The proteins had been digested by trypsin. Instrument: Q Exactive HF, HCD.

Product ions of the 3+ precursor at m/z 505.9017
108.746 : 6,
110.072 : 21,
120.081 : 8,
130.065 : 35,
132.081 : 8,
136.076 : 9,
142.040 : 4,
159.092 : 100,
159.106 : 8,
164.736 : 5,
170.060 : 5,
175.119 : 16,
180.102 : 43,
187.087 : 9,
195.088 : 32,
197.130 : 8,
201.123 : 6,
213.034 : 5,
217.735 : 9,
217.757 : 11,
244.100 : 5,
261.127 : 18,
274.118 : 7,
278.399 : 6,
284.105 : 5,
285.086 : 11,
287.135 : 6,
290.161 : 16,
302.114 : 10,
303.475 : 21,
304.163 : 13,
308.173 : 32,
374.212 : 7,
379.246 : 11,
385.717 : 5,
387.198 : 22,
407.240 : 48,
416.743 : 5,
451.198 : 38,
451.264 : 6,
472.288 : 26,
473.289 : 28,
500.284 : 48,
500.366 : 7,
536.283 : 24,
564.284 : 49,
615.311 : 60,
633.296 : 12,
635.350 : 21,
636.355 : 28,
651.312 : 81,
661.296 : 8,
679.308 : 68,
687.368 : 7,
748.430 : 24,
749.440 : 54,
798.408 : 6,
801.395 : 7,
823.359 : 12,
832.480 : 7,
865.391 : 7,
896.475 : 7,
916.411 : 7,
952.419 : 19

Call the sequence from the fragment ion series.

With m/z 505.9017 and charge 3+, the precursor has a neutral mass of 1514.683 Da.

y series, read from the C-terminus, beginning at water plus a proton (19.018):
y1 175.119: +156.101 = R
y2 304.163: +129.044 = E
y3 451.198: +147.035 = M(+15.99)
y4 564.284: +113.086 = L/I
y5 679.308: +115.024 = D
y6 865.391: +186.083 = W
The whole peptide (MH+) lies 650.30 above the last y ion, matching a gap, left open

b ions, from the N-terminus, starting at a proton (1.007):
b2 195.088: +194.081 = maybe G + H; order not shown
b3 308.173: +113.085 = L/I
b4 407.240: +99.067 = V
b5 536.283: +129.043 = E
b6 651.312: +115.029 = D
b8 952.419: +301.107 = maybe D + W; order not shown

Combined: [gap 194.081]LVEDWDLM(+15.99)ER. These steps give only the mass of each gap. Leu and Ile weigh the same, so both are written L.

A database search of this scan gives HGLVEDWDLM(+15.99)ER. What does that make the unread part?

HG weighs 194.080, for the gap of 194.081.
Peptide mass: 1514.682 Da (calculated).

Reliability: 99%
Ions assigned: 110.072 is immonium H, 159.092 is immonium W, 175.119 is y1, 195.088 is b2, 261.127 is int. LM(+15.99), 274.118 is int. DW-CO, 287.135 is y2-NH3, 290.161 is b3-H2O, 302.114 is int. DW, 304.163 is y2, 308.173 is b3, 379.246 is a4, 387.198 is y3-CH4SO, 407.240 is b4, 451.198 is y3, 500.284 is y4-CH4SO, 536.283 is b5, 564.284 is y4, 615.311 is y5-CH4SO, 633.296 is b6-H2O, 651.312 is b6, 679.308 is y5, 801.395 is y6-CH4SO, 865.391 is y6, 952.419 is b8